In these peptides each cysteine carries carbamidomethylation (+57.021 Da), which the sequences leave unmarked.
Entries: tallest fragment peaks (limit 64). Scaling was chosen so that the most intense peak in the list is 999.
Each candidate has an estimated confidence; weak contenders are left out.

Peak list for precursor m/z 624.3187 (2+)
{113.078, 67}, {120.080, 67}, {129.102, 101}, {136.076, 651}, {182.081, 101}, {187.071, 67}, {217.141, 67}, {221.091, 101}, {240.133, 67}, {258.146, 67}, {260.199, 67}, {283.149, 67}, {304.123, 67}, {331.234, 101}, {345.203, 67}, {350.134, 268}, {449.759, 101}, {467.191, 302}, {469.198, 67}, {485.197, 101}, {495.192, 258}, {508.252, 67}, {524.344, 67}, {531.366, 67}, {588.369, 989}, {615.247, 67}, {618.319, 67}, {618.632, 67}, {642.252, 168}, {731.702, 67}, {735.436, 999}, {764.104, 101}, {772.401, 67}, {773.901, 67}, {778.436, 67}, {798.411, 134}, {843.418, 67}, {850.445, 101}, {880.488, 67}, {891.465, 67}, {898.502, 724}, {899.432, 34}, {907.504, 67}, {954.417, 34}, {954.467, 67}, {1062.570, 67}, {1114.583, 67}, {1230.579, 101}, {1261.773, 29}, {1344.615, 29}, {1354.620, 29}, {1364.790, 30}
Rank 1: EGYYFGSLALK
P(correct): 0.99
Calculated mass: 1246.6234 Da; Explained intensity: 65%; Cleavages seen: 6 of 10; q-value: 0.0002; Order not fixed by the main ion series: E1-G2, G6-L8, L10-K11
Fragment ions:
ion	m/z
y7	735.436
y6	588.369
y8	898.502
imm(Y)	136.076
b3	350.134
b4-H2O	495.192
b5-H2O	642.252
y1-H2O	129.102
GY internal	221.091
y3	331.234
y8^2+	449.759
imm(F)	120.080
b2	187.071
GSL-H2O internal	240.133
GSL internal	258.146
y2	260.199
y8-H2O	880.488

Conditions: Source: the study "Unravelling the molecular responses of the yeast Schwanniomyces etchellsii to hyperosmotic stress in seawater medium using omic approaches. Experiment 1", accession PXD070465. Experimental condition: organism: Schwanniomyces etchellsii; strain: CECT 11406; material: yeast cells. The peptides result from digestion with trypsin. Instrument for these spectra: TripleTOF 6600+.